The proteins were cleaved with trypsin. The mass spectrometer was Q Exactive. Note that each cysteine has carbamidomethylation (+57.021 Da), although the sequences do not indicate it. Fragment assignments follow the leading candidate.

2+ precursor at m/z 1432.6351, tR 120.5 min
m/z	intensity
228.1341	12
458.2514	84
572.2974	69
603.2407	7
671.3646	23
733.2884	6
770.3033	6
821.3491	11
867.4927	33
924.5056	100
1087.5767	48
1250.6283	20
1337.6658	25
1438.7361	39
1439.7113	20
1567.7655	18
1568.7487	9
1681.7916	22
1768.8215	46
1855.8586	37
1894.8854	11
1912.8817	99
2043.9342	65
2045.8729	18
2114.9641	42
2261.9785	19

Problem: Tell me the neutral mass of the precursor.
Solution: Neutral mass: 2863.256 Da; formula: (m/z − 1.00728) × 2.

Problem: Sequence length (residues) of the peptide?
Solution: It has 25 residues.

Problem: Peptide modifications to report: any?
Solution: No modification to report.

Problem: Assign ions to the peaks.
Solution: 228.13 = b2+, 458.25 = y3+, 572.30 = y4+, 603.24 = b5+, 671.36 = y5+, 733.29 = b6-NH3+, 821.35 = b7+, 867.49 = y7+, 924.51 = y8+, 1087.58 = y9+, 1250.63 = y10+, 1337.67 = y11+, 1438.74 = y12+, 1567.77 = y13+, 1681.79 = y14+, 1768.82 = y15+, 1855.86 = y16+, 1894.89 = y17-H2O+, 1912.88 = y17+, 2043.93 = y18+, 2114.96 = y19+

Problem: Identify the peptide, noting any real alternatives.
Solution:
* LNMDEFAMGSSNETSYYGPVVNPWR 99%

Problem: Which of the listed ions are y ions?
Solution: y3, y4, y5, y7, y8, y9, y10, y11, y12, y13, y14, y15, y16, y17, y18 and y19.